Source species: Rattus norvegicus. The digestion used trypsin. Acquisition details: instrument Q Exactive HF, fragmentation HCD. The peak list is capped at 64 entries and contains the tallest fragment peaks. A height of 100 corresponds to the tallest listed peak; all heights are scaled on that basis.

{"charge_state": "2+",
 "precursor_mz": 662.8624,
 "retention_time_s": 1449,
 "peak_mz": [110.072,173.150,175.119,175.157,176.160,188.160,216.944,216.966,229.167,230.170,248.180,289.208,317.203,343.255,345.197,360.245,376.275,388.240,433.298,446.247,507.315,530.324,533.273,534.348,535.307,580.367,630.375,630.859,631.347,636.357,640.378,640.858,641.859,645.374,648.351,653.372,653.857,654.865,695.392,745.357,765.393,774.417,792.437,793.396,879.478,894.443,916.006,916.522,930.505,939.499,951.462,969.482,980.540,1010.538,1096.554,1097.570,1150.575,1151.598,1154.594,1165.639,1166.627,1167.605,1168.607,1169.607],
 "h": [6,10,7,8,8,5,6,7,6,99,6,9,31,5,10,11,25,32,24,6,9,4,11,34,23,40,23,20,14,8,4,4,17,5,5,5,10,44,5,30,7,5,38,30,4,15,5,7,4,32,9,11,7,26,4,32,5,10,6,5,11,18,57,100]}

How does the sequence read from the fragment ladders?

At charge 2+, a precursor m/z of 662.8624 gives a neutral mass of 1323.710 Da.

y-ion ladder, read starting at the C-terminus, from H2O plus a proton (19.018):
y1 376.275: +357.257 = K(+229.16)
y3 580.367: +204.092 = a gap that fits F + G (order open)
y4 695.392: +115.025 = a mass that would fit D
y5 792.437: +97.045 = P
y6 879.478: +87.041 = S
From the end of the y ladder to the whole peptide (MH+): 445.24 = a gap that fits D + T, or E + S, after taking off the terminal +229.16 (order open)

Here is the b series, read from the N-terminus and starting from a proton (1.007):
b1 345.197: +344.190 = D with the terminal +229.16
b2 446.247: +101.050 = T
b3 533.273: +87.026 = S
b5 745.357: +212.084 = a gap that fits D + P (order open)
Beyond the last b ion, up to the whole peptide (MH+, less water): 561.35 = unidentified residues

Reading, N- to C-terminus: [TMT6plex]-DTSP[gap 115.025][gap 204.092]K[TMT6plex] (unresolved stretches are given as masses).

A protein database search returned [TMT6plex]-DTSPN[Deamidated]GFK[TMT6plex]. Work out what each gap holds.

- N[Deamidated]: calculated 115.027, observed 115.025
- GF: calculated 204.090, observed 204.092
Peptide mass: 1323.708 Da (calculated).

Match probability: 0.98
Peaks accounted for:
y1 376.275
y3 580.367
y4 695.392
y5 792.437
y6 879.478
b1 345.197
b2 446.247
b3 533.273
b5 745.357
a1 317.203
p-H2O 2+ 653.857
cleaved tag 230.170